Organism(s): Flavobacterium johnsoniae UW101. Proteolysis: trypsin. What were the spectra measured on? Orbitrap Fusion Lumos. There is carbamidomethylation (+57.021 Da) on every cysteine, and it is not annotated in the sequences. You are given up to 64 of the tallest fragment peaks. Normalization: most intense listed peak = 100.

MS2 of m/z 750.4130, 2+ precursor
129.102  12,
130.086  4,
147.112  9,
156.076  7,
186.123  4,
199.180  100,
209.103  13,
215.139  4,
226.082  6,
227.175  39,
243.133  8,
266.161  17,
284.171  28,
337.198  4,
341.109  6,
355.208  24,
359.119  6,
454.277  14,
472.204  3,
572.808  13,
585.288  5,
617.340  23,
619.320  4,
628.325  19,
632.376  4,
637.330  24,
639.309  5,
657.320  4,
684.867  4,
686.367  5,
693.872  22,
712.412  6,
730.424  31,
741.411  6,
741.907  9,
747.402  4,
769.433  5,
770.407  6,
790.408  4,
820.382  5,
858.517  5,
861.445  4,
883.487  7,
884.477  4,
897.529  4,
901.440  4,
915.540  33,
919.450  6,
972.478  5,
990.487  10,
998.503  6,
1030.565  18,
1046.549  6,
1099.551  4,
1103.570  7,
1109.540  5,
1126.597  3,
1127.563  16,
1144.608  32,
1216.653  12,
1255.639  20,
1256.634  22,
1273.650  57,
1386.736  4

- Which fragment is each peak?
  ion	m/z
y1-H2O	129.102
y1-NH3	130.086
y1	147.112
internal GK	186.123
a2	199.180
internal AH	209.103
internal IE-CO	215.139
b2	227.175
internal IE	243.133
y2-H2O	266.161
y2	284.171
y3-H2O	337.198
internal END-H2O	341.109
y3	355.208
internal END	359.119
y4	454.277
internal IEND	472.204
y10 2+	572.808
b5	585.288
y5	617.340
y11-H2O 2+	628.325
y11 2+	637.330
y12-H2O 2+	684.867
y12 2+	693.872
y6	730.424
precursor-H2O 2+	741.411
precursor-NH3 2+	741.907
b7	770.407
y7	858.517
b8	883.487
y8	915.540
y9	1030.565
b9	1046.549
y10-H2O	1126.597
y10	1144.608
b11	1216.653
y11-H2O	1255.639
y11-NH3	1256.634
y11	1273.650
y12	1386.736

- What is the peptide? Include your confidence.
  {"IIENDGKLYVAHK": "firm, 99%"}

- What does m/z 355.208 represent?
  Ion: y3. m/z: 355.208. Corresponds to the last 3 residues (AHK), charge 1+.

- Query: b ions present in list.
  b2, b5, b7, b8, b9 and b11.

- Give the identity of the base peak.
  The peak at m/z 199.180 is a2: the first 2 residues (II), charge 1+, minus CO.

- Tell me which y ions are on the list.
  y1, y2, y3, y4, y5, y6, y7, y8, y9, y10, y11 and y12.